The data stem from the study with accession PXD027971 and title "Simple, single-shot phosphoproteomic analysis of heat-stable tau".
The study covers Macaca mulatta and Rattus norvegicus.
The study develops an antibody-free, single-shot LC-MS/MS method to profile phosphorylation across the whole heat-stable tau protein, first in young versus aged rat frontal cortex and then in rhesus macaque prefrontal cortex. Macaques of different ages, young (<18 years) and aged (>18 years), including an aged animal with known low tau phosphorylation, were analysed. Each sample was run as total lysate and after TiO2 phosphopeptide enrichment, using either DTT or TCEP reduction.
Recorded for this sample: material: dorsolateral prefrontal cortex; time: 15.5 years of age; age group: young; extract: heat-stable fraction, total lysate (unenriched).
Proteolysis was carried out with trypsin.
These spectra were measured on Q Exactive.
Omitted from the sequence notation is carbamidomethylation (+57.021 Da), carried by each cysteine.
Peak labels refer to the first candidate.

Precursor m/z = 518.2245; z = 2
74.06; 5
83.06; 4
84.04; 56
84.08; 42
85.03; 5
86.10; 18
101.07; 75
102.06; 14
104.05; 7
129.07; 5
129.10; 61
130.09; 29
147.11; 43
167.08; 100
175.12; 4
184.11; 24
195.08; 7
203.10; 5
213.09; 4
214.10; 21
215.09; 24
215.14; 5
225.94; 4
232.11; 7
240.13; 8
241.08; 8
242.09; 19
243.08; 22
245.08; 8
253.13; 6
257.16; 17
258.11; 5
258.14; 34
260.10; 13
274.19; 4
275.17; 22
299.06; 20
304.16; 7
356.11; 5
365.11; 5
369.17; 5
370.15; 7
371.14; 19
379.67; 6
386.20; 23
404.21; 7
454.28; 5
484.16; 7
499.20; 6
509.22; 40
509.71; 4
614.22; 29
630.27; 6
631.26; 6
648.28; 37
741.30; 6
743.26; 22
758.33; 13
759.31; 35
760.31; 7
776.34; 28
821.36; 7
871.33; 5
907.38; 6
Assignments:
- 147.11: y1
- 275.17: y2
- 404.21: y3
- 648.28: y5
- 776.34: y6
- 907.38: y7
- 260.10: b2
- 129.10: y1-H2O
- 130.09: y1-NH3
- 257.16: y2-H2O
- 258.14: y2-NH3
- 386.20: y3-H2O
- 630.27: y5-H2O
- 631.26: y5-NH3
- 758.33: y6-H2O
- 759.31: y6-NH3
- 379.67: y6-H2O++
- 242.09: b2-H2O
- 243.08: b2-NH3
- 370.15: b3-H2O
- 371.14: b3-NH3
- 499.20: b4-H2O
- 614.22: b5-H2O
- 743.26: b6-H2O
- 101.07: a1
- 232.11: a2
- 509.22: prec-H2O++
- 509.71: prec-NH3++
- 245.08: int ED
- 258.11: int QE
- 84.04: E-H2O immonium
- 84.08: K-NH3 immonium
- 102.06: E immonium
- 104.05: M immonium
Proposed sequence: QMQEDEQK
Reliability: 99%
Modifications: none | Elemental formula: C40H66N12O18S | Explained intensity: 69% | Bond coverage: 6 of 7 | Residues whose order the peaks leave open: E4-D5